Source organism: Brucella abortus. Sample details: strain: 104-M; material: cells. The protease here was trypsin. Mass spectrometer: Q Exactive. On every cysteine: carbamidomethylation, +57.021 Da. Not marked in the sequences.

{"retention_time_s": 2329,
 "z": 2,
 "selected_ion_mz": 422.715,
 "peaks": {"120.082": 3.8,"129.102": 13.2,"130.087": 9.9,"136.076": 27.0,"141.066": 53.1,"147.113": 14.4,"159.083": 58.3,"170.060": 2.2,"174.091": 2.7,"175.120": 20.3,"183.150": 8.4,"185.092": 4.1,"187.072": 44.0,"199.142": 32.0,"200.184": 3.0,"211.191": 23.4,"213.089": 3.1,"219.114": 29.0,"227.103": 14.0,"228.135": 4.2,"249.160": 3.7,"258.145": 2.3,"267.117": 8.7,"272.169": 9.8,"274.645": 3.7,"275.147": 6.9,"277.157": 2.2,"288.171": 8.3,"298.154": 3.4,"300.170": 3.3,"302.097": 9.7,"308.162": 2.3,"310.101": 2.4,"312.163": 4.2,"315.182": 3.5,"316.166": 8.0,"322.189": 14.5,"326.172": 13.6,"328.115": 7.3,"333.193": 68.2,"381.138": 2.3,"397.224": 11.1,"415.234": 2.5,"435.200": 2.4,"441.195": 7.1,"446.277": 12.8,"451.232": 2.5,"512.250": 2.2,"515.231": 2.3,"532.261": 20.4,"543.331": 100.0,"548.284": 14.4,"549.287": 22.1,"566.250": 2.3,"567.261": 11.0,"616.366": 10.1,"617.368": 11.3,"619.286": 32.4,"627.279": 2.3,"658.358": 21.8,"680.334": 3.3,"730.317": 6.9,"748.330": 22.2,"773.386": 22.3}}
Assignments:
y_1	147.11
y_2	333.19
y_3	446.28
y_4	543.33
y_4(2+)	272.17
y_5	658.36
y_6	773.39
b_2	187.07
b_3	302.10
y_1-18	129.10
y_1-17	130.09
y_2-18	315.18
y_2-17	316.17
b_4-18	381.14
DPL internal	326.17
DDP internal	328.12
PLW internal	397.22
DPLW internal	512.25
Best candidate: ADDPLWK
How sure: 99%
Other candidates: none
Chemical formula: C39H57N9O12
Share of listed intensity explained: 41%
Bond coverage: 6 of 6
Source protein: ABC transporter, periplasmic substrate-binding protein, hypothetical (BruAb1_0220, Q57FF5)
Observed mass: 843.415 Da